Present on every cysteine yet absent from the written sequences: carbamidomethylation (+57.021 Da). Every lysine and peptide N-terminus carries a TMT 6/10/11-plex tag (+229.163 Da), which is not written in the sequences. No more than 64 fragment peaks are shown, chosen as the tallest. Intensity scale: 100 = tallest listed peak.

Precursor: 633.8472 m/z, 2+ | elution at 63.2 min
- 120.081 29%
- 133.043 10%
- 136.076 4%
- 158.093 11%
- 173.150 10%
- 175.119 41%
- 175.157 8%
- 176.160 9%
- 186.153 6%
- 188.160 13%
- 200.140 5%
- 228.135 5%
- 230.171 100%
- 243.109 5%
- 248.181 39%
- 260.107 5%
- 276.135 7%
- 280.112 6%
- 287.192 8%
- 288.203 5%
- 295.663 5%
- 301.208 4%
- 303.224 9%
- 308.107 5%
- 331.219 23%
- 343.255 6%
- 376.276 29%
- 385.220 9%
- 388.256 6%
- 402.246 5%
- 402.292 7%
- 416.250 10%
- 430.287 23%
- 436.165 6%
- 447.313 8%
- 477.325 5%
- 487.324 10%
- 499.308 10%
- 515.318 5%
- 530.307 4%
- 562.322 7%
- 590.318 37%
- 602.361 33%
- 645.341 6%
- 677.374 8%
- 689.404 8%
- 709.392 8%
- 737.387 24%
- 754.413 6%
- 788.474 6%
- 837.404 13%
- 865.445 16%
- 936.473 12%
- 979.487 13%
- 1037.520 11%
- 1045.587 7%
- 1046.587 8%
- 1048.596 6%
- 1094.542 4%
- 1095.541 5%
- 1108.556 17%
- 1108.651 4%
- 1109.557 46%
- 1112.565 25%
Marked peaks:
  175.119 y1 +R
  288.203 y2 +L
  402.246 y3 +N
  530.307 y4 +Q
  677.374 y5 +F
  837.404 y6 +C
  936.473 y7 +V
  331.219 b1 +T
  430.287 b2 +V
  590.318 b3 +C
  737.387 b4 +F
  865.445 b5 +Q
  979.487 b6 +N
  158.093 y1-17
  385.220 y3-17
  303.224 a1
  402.292 a2
  562.322 a3
  709.392 a4
  436.165 int. CFQ
  120.081 immonium F
  133.043 immonium C(cam)
  230.171 cleaved tag
Proposed sequence: TVCFQNLR [0.99]
Modified residues: only the fixed ones
Chemical formula: C52[13C]4H92N15[15N]O15S
Mass error: +3.6 ppm
Intensity explained: 50%
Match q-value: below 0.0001
Protein's organism: Mus musculus
Neutral mass: 1265.680 Da
Residues whose order the peaks leave open: none

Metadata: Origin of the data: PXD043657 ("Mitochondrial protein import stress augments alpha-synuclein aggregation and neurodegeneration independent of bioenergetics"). The sample was prepared from Mus musculus. Sample details: material: spinal cord, Triton X-100 insoluble fraction; extract: 0.5% Triton X-100 insoluble fraction. Peptides were generated by digestion with trypsin. Mass spectrometer used: Orbitrap Fusion Lumos.